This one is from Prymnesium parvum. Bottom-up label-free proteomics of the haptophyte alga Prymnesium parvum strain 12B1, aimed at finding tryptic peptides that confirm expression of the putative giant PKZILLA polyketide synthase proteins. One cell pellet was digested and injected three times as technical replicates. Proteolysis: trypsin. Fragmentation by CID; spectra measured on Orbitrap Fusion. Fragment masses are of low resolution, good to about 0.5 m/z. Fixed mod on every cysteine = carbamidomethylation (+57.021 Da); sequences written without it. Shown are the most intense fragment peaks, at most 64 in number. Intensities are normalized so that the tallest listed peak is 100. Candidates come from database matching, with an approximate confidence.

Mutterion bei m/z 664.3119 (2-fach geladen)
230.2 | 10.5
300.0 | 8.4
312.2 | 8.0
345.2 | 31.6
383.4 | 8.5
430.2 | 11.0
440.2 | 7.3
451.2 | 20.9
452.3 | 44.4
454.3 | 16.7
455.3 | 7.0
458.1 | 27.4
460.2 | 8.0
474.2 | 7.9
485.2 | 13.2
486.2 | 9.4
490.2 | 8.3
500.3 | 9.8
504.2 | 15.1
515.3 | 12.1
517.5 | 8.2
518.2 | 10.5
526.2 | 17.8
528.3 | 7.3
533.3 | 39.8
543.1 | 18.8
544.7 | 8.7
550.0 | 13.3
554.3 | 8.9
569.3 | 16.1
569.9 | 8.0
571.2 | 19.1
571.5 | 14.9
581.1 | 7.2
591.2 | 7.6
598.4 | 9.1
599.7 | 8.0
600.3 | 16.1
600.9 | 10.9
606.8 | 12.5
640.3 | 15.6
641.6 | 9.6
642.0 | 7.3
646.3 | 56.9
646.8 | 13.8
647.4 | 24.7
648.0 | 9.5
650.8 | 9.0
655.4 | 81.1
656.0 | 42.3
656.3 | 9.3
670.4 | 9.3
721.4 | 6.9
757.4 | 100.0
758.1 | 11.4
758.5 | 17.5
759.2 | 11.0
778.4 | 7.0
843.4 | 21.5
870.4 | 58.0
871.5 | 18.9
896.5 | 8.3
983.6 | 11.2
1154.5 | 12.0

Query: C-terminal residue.
R, arginine.

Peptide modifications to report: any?
None to report.

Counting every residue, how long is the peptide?
The peptide has 12 residues.

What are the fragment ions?
230.2 b2+ | 312.2 y2+ | 345.2 b3+ | 383.4 y3+ | 430.2 a4+ | 440.2 b4-H2O+ | 454.3 y4+ | 455.3 y4+ iso1 | 458.1 b4+ | 550.0 y10++ | 554.3 b5-NH3+ | 569.3 y5+ | 571.2 b5+ | 606.8 y11++ | 640.3 b6-H2O+ | 655.4 precursor-H2O++ | 670.4 y6+ | 757.4 y7+ | 870.4 y8+ | 871.5 y8+ iso1 | 983.6 y9+

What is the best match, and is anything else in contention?
DNDLLSTDAAHR
Confidence: 99%
Competing matches: none

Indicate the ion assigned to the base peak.
Ion y7+ is the peak at m/z 757.4: the last 7 residues (STDAAHR), charge 1+.

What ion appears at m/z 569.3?
The signal at m/z 569.3 corresponds to y5+, namely the last 5 residues (DAAHR), charge 1+.

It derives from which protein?
NFACT RNA-binding domain-containing protein (AB1Y20_013330, A0AB34INX8), residues 123 to 134.

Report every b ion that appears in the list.
b2, b3, b4 and b5.